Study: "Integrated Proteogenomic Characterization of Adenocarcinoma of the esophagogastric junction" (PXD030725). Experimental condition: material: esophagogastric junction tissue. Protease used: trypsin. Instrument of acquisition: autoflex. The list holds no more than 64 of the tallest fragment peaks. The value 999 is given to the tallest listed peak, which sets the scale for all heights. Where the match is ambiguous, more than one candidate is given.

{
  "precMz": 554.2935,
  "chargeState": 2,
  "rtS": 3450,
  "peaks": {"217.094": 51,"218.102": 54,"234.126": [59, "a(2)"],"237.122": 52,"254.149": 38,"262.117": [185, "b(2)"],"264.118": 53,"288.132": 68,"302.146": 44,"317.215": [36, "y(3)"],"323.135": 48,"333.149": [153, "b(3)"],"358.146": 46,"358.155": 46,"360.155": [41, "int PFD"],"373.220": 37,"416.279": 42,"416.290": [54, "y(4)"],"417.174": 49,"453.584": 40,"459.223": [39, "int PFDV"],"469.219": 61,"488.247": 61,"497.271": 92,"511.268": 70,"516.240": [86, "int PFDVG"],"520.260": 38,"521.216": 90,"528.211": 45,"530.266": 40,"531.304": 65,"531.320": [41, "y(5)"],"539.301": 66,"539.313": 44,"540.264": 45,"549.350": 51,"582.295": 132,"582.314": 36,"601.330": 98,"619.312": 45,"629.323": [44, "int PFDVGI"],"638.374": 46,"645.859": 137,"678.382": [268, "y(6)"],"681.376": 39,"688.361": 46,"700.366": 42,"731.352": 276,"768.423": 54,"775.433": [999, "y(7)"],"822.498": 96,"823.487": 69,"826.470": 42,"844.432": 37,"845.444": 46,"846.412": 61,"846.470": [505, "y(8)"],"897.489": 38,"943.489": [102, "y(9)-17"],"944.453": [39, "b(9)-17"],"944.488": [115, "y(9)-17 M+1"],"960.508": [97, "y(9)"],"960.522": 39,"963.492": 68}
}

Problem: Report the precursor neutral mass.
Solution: From (m/z − 1.00728) × 2 we get 1106.572 Da.

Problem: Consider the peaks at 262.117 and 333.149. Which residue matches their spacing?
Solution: The spacing comes out at 71.032. That corresponds to alanine (A), residue mass 71.037.

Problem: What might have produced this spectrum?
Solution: FNAPFDVGIK
Posterior probability: 99%

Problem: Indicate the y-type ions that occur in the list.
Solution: y3, y4, y5, y6, y7, y8 and y9.

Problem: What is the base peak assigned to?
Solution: The peak at m/z 775.433 belongs to y(7), i.e. the last 7 residues (PFDVGIK), charge 1+.

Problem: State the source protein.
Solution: Appetite-regulating hormone (GHRL, Q9UBU3), residues 76 to 85.

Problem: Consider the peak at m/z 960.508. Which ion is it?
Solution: The peak at m/z 960.508 is the ion y(9), which here means the last 9 residues (NAPFDVGIK), charge 1+.